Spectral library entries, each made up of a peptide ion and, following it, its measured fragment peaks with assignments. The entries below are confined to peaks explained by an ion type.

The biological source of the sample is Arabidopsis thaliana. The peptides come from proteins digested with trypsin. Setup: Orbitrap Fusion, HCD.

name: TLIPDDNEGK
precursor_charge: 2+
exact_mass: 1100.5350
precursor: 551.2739
mz_values: [86.096,102.055,129.102,147.112,187.144,204.134,213.088,215.139,315.167,328.114,328.223,333.176,387.667,442.156,444.207,447.220,545.218,562.246,571.199,628.219,677.272,756.312,757.298,774.324,887.407]
intensity_values: [0.27,0.01,0.02,0.02,0.71,0.05,0.02,0.72,0.02,0.04,0.03,0.02,0.25,0.04,0.03,0.06,0.01,0.09,0.11,0.02,0.08,0.04,0.05,1.00,0.13]
assignment: ["immonium L/I","immonium E","y1-H2O","y1","a2","y2","int(PD)","b2","y3-H2O","int(PDD)","b3","y3","y7²⁺","int(PDDN)","y8²⁺","y4","y5-NH3","y5","int(PDDNE)","int(PDDNEG)","y6","y7-H2O","y7-NH3","y7","y8"]
Probability correct: 99%

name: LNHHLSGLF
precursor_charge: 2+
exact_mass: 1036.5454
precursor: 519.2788
mz_values: [86.096,110.071,120.081,143.118,166.086,171.112,228.135,251.150,258.144,275.126,279.171,347.181,351.690,365.195,371.194,371.687,380.199,388.210,395.203,436.742,474.257,485.228,502.253,587.339,615.337,673.368,702.364,731.396,741.382,742.364,759.391,810.423,844.481,872.474,924.479]
intensity_values: [1.00,0.17,0.68,0.11,0.77,0.06,0.03,0.07,0.07,0.08,0.08,0.04,0.04,0.13,0.14,0.08,0.32,0.04,0.04,0.19,0.14,0.04,0.22,0.06,0.15,0.05,0.07,0.04,0.15,0.08,0.47,0.05,0.09,0.15,0.07]
assignment: ["immonium L/I","immonium H","immonium F","int(GL-CO)","y1","int(GL)","b2","int(HL)","int(LSG)","int(HH)","y2","b3-H2O","b6²⁺","b3","b7-H2O²⁺","b7-NH3²⁺","b7²⁺","int(HHL)","int(HLSG)","b8²⁺","a4","b4-NH3","b4","a5","b5","y6","b6","a7","b7-H2O","b7-NH3","b7","y7","a8","b8","y8"]
Probability correct: 99%

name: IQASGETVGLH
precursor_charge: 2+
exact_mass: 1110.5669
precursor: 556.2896
mz_values: [86.096,110.071,156.076,172.108,187.071,200.102,214.155,225.123,242.150,269.161,274.103,313.187,326.182,425.250,490.742,526.297,712.356,781.381,799.391,825.404,852.416,870.427,981.457,998.487]
intensity_values: [1.00,0.30,0.43,0.03,0.03,0.06,0.04,0.24,0.55,0.10,0.05,0.11,0.34,0.15,0.26,0.18,0.15,0.04,0.27,0.03,0.09,0.72,0.13,0.04]
assignment: ["immonium L/I","immonium H","y1","int(QA-CO)","int(GE)","int(QA)","a2","b2-NH3","b2","y2","int(SGE)","b3","y3","y4","y10-H2O²⁺","y5","y7","y8-H2O","y8","b9-H2O","y9-H2O","y9","y10-NH3","y10"]
Probability correct: 99%

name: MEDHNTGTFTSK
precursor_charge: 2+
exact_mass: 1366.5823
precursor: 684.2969
mz_values: [104.052,110.071,120.080,129.101,130.085,147.112,216.134,225.097,233.095,234.144,252.109,253.092,261.089,335.191,367.136,482.257,485.182,496.743,513.175,545.256,554.261,599.226,627.216,640.329,741.373,838.402,855.419,868.324,886.331,887.337]
intensity_values: [0.21,0.53,0.46,0.67,0.29,0.59,0.33,0.20,0.24,1.00,0.15,0.37,0.20,0.54,0.12,0.25,0.29,0.12,0.31,0.13,0.18,0.10,0.26,0.18,0.33,0.12,0.48,0.13,0.26,0.29]
assignment: ["immonium M","immonium H","immonium F","y1-H2O","y1-NH3","y1","y2-H2O","int(DH-CO)","a2","y2","int(HN)","int(DH)","b2","y3","int(DHN)","y4","a4","y9²⁺","b4","y10-H2O²⁺","y10²⁺","a5","b5","y6","y7","y8-NH3","y8","b8-H2O","b8","b8 M+1"]
Probability correct: 99%